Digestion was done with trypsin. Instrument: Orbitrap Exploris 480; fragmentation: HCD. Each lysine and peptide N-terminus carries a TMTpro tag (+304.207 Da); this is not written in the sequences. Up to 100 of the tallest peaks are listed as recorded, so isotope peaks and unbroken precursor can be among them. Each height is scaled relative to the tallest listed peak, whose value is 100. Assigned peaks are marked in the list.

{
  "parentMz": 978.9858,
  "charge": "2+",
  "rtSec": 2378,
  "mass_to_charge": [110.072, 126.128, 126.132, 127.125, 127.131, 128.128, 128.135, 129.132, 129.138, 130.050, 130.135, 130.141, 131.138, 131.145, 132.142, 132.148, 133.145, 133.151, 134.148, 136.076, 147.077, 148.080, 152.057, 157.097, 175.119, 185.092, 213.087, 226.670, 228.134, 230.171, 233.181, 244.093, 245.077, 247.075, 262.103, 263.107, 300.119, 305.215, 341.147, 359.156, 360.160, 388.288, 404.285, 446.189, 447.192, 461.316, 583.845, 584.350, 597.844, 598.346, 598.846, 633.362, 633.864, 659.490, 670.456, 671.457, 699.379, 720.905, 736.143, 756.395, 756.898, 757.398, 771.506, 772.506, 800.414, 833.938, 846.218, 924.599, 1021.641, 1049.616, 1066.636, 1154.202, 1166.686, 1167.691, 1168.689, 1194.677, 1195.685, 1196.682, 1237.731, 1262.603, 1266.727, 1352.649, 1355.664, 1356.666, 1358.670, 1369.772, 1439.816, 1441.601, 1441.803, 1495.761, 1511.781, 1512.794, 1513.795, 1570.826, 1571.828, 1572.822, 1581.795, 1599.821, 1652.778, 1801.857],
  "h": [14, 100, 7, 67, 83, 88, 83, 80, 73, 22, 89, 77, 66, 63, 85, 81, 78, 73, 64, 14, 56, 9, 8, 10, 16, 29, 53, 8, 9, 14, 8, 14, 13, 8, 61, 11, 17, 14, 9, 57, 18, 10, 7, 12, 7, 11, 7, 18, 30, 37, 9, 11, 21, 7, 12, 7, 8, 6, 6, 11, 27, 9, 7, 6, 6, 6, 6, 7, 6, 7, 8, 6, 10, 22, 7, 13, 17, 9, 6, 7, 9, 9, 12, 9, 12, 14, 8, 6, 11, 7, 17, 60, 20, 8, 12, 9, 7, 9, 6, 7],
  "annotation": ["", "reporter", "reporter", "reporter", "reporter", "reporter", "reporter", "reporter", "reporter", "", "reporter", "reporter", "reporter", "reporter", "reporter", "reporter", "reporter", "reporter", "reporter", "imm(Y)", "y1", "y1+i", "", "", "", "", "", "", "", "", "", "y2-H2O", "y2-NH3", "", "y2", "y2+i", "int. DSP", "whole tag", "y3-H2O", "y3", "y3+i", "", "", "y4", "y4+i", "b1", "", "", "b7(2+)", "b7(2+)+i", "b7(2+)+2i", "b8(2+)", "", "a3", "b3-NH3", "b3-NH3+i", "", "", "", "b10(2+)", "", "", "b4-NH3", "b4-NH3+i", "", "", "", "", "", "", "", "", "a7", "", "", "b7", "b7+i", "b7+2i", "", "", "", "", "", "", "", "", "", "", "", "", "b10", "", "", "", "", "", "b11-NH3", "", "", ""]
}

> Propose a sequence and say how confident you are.
RIITYNEAMDSPDQ
Reliability: 0.99

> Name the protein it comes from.
FMR1-interacting protein NUFIP2 (NUFIP2, Q7Z417), residues 682 to 695.

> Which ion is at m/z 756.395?
At m/z 756.395 the ion is b10(2+), which denotes the first 10 residues (RIITYNEAMD), charge 2+.

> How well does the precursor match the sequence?
m/z calculated: 978.9864. Resulting error: -0.7 ppm.

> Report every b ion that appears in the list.
b1, b7, b8 and b10.